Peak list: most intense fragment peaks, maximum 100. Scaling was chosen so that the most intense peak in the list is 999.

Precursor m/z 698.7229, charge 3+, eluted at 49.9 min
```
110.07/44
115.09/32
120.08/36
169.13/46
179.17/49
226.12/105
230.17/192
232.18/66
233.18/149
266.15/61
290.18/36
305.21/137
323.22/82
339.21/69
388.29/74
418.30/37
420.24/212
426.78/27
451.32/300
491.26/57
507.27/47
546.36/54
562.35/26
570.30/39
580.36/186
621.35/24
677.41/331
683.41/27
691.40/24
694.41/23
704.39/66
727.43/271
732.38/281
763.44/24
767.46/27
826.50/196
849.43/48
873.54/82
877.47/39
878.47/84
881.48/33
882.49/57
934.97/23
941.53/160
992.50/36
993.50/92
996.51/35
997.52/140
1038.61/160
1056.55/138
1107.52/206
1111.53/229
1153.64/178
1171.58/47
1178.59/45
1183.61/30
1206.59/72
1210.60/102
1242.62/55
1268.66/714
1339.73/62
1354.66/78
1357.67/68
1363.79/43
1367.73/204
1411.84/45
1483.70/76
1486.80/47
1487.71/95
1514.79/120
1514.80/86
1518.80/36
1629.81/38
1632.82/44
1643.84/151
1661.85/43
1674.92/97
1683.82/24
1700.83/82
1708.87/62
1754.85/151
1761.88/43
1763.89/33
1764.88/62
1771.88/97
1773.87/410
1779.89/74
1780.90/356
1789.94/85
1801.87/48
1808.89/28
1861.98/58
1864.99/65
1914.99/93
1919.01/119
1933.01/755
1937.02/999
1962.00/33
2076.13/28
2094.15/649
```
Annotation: 451.32 -> y1; 580.36 -> y2; 727.43 -> y3; 826.50 -> y4; 941.53 -> y5; 1056.55 -> y6; 1171.58 -> y7; 1242.62 -> y8; 1674.92 -> y9; 420.24 -> b1; 426.78 -> b2++; 1038.61 -> b4; 1153.64 -> b5; 1268.66 -> b6; 1367.73 -> b7; 1514.80 -> b8; 1643.84 -> b9; 562.35 -> y2-H2O; 1339.73 -> a7; 1486.80 -> a8; 2094.15 -> prec; 120.08 -> imm. F; 305.21 -> intact tag
Proposed sequence: [TMTpro]-DK[TMTpro]ADDDVFEK[TMTpro] (almost certain, 99%)
Share of listed intensity explained: 35%
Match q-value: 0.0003

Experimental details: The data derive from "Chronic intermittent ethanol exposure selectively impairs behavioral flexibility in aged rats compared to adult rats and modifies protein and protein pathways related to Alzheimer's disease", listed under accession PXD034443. The sample material stems from Rattus norvegicus. Sample details: material: hippocampus; time: aged (70 weeks old at start); tmt mix: ethanol gavage and water gavage rats; fraction: 18. Proteolysis was carried out with trypsin. These spectra were measured on Q Exactive HF.